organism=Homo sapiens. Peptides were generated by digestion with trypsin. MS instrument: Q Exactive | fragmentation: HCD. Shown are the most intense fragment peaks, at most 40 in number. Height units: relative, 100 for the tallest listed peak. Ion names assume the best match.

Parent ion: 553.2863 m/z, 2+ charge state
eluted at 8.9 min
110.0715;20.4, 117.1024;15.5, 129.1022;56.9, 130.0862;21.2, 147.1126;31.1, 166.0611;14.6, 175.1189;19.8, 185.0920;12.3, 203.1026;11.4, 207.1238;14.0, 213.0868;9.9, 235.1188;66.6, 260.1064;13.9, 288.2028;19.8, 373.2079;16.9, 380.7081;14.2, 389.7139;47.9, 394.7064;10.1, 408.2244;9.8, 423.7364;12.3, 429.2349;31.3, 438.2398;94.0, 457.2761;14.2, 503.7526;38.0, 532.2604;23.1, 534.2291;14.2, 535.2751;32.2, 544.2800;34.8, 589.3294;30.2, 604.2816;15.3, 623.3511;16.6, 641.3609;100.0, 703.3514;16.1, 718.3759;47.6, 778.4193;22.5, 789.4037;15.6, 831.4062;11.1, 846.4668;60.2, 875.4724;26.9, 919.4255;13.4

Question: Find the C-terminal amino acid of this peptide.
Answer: K, lysine.

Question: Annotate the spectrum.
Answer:
| m/z | ion |
|---|---|
| 147.11 | y1 +K |
| 457.28 | y5 |
| 641.36 | y7 +SP |
| 778.42 | y8 +H |
| 389.71 | y8^2 |
| 875.47 | y9 +P |
| 438.24 | y9^2 |
| 129.10 | y1-H2O |
| 130.09 | y1-NH3 |
| 623.35 | y7-H2O |
| 380.71 | y8-H2O^2 |
| 429.23 | y9-H2O^2 |
| 213.09 | b2-H2O |
| 534.23 | b5-H2O |
| 203.10 | a2 |
| 544.28 | prec-H2O^2 |
| 185.09 | int(SP) |
| 207.12 | int(PH-CO) |
| 235.12 | int(PH) |
| 408.22 | int(PPGGV) |
| 110.07 | imm(H) |

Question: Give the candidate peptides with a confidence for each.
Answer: ETPHSPPGGVK (confident)

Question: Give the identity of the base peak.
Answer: At m/z 641.3609 the ion is y7, which denotes the last 7 residues (SPPGGVK), charge 1+.

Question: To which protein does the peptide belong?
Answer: CapZ-interacting protein (RCSD1, Q6JBY9), residues 347 to 357.